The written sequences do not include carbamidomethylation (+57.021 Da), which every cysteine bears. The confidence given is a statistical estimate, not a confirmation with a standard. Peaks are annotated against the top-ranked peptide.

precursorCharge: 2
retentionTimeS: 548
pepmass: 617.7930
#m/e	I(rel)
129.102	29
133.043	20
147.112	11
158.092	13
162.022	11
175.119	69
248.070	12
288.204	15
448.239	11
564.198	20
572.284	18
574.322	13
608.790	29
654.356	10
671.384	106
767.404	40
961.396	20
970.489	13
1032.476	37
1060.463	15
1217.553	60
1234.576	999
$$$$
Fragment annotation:
175.119	y_1 +R
574.322	y_6
671.384	y_7 +P
248.070	b_2 +CS
564.198	b_4 +CR
961.396	b_9
1060.463	b_10 +V
158.092	y_1-NH3
654.356	y_7-NH3
970.489	y_9-NH3
133.043	a_1
1032.476	a_10
608.790	prec-H2O++
1234.576	prec
Suggested sequence: CSCRPGVSGVR
Estimated confidence: 99%
Modifications: only the fixed ones
Elemental formula: C47H83N19O16S2
Theoretical neutral mass: 1233.5707 Da
Explained intensity: 88%
Cleavages seen: 5 of 10
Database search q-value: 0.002
Protein: Laminin subunit beta-2 (LAMB2, P55268)
Measured neutral mass: 1233.571 Da

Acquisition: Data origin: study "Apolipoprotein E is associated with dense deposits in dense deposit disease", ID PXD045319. Material from Homo sapiens was analysed. Conditions of this sample: material: laser-microdissected glomeruli (FFPE kidney biopsy). The enzyme used for digestion was trypsin.